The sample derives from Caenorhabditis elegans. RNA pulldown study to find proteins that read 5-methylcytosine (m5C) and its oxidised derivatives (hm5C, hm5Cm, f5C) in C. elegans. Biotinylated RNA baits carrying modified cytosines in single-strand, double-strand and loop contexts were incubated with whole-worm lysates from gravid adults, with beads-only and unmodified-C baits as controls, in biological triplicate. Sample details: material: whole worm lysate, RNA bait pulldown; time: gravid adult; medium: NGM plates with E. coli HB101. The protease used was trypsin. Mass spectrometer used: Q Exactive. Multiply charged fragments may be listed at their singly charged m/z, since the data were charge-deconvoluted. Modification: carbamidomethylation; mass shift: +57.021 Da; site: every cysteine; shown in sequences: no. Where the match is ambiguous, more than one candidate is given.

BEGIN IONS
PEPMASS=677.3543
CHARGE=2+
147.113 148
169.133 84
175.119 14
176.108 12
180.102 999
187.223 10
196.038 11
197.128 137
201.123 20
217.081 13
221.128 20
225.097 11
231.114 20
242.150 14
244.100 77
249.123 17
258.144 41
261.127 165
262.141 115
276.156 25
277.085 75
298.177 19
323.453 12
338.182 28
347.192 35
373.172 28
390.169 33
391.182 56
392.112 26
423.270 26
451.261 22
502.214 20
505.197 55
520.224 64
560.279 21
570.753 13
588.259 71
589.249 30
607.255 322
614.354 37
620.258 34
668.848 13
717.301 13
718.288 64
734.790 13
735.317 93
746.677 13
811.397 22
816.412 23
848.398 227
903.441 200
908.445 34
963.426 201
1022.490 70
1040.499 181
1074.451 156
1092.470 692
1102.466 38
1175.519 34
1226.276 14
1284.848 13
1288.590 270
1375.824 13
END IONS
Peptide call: LSLHSSDAPVAEK - near certain, 99%
Modified residues: none
Elemental formula: C58H96N16O21
Calculated mass: 1352.6936 Da
Precursor error: +0.3 ppm
Bonds covered: 10 of 12
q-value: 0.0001
From protein: Eukaryotic translation initiation factor 4E-1 (ife-1, O45551)
Taxon: Caenorhabditis elegans
Fragment assignments:
147.113	y1
201.123	b2
258.144	y2-H2O
276.156	y2
347.192	y3
423.270	a4
451.261	b4
614.354	y6
668.848	p-NH3 2+
811.397	b8
816.412	y8
903.441	y9
908.445	b9
1022.490	y10-H2O
1040.499	y10